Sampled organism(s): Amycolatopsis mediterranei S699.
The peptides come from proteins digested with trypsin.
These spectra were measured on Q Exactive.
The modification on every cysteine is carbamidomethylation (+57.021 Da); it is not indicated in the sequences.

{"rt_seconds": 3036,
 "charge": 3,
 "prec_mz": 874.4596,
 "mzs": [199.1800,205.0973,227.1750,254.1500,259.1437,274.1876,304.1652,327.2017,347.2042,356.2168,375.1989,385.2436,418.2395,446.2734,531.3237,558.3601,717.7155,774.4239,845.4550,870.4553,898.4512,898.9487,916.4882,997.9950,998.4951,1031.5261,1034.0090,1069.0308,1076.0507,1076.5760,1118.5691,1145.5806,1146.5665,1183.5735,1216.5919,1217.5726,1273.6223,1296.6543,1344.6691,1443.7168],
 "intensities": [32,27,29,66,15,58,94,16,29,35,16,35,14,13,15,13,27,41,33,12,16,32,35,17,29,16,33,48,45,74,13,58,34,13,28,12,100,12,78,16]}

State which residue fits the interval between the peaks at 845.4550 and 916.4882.
gap=71.0332; residue=alanine (A); residue mass=71.0371

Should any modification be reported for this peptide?
Yes. On the peptide: oxidation on M1.

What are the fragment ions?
[(304.1652, "int(FGV)"), (327.2017, "int(GVVA)"), (347.2042, "y3"), (418.2395, "y4"), (531.3237, "y5"), (774.4239, "y7"), (845.4550, "y8"), (916.4882, "y9"), (1031.5261, "y10"), (1145.5806, "y11"), (1216.5919, "y12"), (1273.6223, "y13"), (1344.6691, "y14"), (1443.7168, "y15")]

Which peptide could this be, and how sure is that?
M[+15.9949]PQKAFRFGVVAGANDAAGWLATAR
Certainty: 90%

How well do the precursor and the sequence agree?
Compared with the calculated m/z (874.4517), the error amounts to +9.0 ppm.

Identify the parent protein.
Coenzyme F420-dependent N5,N10-methenyltetrahydromethanopterin reductase (RAM_30115, A0A9R0P1C6), residues 1 to 25.

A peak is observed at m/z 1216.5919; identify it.
You are looking at y12 at m/z 1216.5919, which corresponds to the last 12 residues (ANDAAGWLATAR), charge 1+.